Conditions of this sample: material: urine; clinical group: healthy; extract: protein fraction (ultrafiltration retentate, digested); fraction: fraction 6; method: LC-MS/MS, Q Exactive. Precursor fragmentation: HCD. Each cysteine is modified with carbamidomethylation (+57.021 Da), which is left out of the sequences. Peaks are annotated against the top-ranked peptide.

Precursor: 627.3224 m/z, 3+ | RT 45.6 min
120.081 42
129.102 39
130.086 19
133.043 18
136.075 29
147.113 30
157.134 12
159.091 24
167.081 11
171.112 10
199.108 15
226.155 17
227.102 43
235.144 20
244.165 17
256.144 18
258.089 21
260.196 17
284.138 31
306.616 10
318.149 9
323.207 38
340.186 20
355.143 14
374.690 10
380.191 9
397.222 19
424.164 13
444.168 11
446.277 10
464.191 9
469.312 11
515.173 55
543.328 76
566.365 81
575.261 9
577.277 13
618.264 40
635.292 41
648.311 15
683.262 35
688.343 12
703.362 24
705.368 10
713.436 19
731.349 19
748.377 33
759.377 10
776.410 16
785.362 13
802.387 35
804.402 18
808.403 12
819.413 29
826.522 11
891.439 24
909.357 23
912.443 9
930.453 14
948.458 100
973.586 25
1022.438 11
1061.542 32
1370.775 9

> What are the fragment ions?
147.113	y1
260.196	y2
446.277	y3
543.328	y4
703.362	y5
804.402	y6
891.439	y7
948.458	y8
1061.542	y9
635.292	b4
318.149	b4(2+)
748.377	b5
374.690	b5(2+)
819.413	b6
129.102	y1-18
130.086	y1-17
930.453	y8-18
618.264	b4-17
731.349	b5-17
802.387	b6-17
171.112	internal IG
256.144	internal PW-28
258.089	internal CP
284.138	internal PW
397.222	internal PWL
444.168	internal CPW
464.191	internal WYN
577.277	internal WYNL
133.043	immonium C(cam)
136.075	immonium Y
159.091	immonium W

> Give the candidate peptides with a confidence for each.
[Carbamyl]-KWYNLAIGSTCPWLK (confidence 99%)

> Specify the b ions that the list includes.
b4, b5 and b6.